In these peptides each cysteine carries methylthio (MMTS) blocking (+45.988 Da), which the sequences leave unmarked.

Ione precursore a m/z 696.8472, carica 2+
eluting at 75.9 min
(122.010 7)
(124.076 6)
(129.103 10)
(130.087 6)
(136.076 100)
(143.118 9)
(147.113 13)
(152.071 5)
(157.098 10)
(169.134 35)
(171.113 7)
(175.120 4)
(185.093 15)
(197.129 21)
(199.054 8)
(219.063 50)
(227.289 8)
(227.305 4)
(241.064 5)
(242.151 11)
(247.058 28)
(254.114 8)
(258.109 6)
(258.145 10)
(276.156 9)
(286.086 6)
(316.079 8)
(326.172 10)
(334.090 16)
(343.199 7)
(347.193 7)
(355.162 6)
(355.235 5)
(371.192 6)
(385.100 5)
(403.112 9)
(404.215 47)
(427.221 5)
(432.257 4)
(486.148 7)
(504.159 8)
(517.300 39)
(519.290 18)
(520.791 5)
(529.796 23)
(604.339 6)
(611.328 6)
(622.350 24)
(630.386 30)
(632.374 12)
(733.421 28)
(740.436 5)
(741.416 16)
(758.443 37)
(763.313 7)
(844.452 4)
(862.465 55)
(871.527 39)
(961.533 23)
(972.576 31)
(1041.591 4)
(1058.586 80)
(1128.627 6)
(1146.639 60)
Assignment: CPSSTLQILGAEK
P(correct): 0.99
Close rivals: none
Elemental formula: C58H101N15O20S2; Mass error: +0.7 ppm; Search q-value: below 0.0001; Neutral mass: 1391.680 Da; Order taken from the database: none
Peak labels: 122.010 a1, 129.103 y1-18, 130.087 y1-17, 143.118 internal LG-28, 147.113 y1, 157.098 internal PS-28, 171.113 internal LG, 185.093 internal PS, 219.063 a2, 242.151 internal LQ, 247.058 b2, 258.109 internal GAE, 258.145 y2-18, 276.156 y2, 316.079 b3-18, 334.090 b3, 343.199 internal TLQ, 347.193 y3, 355.235 internal LQI, 371.192 internal LGAE, 403.112 b4-18, 404.215 y4, 504.159 b5-18, 517.300 y5, 622.350 y12^2+, 630.386 y6, 740.436 y7-18, 741.416 y7-17, 758.443 y7, 763.313 b7, 871.527 y8, 972.576 y9, 1041.591 y10-18, 1128.627 y11-18, 1146.639 y11

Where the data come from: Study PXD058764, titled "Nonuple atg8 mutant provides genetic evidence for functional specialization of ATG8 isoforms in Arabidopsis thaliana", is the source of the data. Sampled organism(s): Arabidopsis thaliana. Sample details: strain: Col-0; material: seedlings, 7-day-old; extract: streptavidin pull-down of biotinylated proteins, on-bead trypsin digest. Proteins were proteolysed with trypsin. Fragmentation: HCD; instrument: Orbitrap Exploris 480.